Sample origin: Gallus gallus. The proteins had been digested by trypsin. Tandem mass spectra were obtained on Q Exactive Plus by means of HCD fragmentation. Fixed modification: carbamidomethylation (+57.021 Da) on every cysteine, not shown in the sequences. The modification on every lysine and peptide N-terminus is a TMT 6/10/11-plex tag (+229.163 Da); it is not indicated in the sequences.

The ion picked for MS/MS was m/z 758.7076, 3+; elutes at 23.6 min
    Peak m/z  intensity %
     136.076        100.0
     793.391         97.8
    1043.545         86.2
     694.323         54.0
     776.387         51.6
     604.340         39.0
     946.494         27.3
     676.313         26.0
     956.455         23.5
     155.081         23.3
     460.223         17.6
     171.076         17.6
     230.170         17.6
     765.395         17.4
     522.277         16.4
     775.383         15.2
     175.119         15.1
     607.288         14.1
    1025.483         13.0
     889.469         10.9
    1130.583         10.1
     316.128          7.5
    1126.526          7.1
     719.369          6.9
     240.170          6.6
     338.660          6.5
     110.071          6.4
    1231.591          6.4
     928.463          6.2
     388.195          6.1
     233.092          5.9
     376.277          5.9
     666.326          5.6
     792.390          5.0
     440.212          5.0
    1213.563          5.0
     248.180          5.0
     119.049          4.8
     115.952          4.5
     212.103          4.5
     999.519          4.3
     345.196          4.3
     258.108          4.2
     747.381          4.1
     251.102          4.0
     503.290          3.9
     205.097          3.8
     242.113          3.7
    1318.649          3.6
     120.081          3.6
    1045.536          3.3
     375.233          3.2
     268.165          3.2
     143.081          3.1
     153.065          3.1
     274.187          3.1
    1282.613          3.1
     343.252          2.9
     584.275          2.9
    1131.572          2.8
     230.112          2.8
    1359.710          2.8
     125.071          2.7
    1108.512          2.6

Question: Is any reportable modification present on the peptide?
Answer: No reportable modification.

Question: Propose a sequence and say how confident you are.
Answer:
1. DDFSVYSTSPGIGDTQTVR | 0.99

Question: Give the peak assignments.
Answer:
Imm-F: 120.081
Imm-Y: 136.076
internal PG: 155.081
y1: 175.119
internal TQ-18: 212.103
internal TQ: 230.112
intact tag: 230.170
internal YS-18: 233.092
internal SPG: 242.113
internal YS: 251.102
internal PGI: 268.165
y2: 274.187
b1: 345.196
y3: 375.233
internal PGIGD: 440.212
b2: 460.223
y4: 503.290
y10^2: 522.277
y5: 604.340
b3: 607.288
a4: 666.326
b4-18: 676.313
b4: 694.323
y6: 719.369
a5: 765.395
b5-18: 775.383
y7: 776.387
b5: 793.391
y8: 889.469
a6: 928.463
y9: 946.494
b6: 956.455
b7-18: 1025.483
y10: 1043.545
b8-18: 1126.526
y11: 1130.583
b9-18: 1213.563
y13: 1318.649